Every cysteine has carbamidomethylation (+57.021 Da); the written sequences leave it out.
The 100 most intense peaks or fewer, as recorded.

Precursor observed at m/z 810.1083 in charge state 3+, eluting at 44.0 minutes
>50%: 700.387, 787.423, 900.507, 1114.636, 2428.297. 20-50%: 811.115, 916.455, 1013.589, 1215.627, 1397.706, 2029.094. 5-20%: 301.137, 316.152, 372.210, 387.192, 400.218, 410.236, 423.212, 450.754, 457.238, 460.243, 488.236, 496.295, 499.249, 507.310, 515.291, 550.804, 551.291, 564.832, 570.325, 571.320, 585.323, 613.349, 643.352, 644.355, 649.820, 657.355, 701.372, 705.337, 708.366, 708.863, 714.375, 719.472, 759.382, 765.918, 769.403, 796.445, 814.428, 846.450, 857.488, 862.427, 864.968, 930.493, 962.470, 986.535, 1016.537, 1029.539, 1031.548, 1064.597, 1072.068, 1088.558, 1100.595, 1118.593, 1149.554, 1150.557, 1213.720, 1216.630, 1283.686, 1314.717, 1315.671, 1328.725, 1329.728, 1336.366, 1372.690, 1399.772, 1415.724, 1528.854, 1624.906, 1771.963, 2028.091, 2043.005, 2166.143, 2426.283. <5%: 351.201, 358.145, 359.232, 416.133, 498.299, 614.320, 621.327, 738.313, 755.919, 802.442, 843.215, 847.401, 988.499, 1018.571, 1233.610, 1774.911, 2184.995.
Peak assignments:
internal DVT: 316.15
b4: 400.22
b9²⁺: 423.21
y8²⁺: 450.75
b5: 457.24
y4: 496.30
y9-H2O²⁺: 498.30
b6: 570.33
b7: 657.36
y6: 700.39
b15²⁺: 708.37
b8: 714.38
y7-H2O: 769.40
y7: 787.42
b18²⁺: 864.97
y8: 900.51
b10: 916.46
y19²⁺: 986.54
y9: 1013.59
b11: 1029.54
y21²⁺: 1064.60
b12: 1100.60
y10: 1114.64
b23-H2O²⁺: 1118.59
y11: 1213.72
y12: 1328.73
y12 iso1: 1329.73
b15-H2O: 1397.71
y13: 1399.77
b15: 1415.72
y17: 1771.96
y20: 2029.09
precursor: 2428.30
Putative peptide: N(+0.98)GKVGLSGMAIADVTLLSGFHALR - very high, 98%
Modified residues: deamidation on N1
Theoretical neutral mass: 2427.2944 Da
Share of listed intensity explained: 57%
Observed mass: 2427.303 Da

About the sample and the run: The sample material stems from Homo sapiens. The protein sample was treated with trypsin for digestion. Instrument: maXis.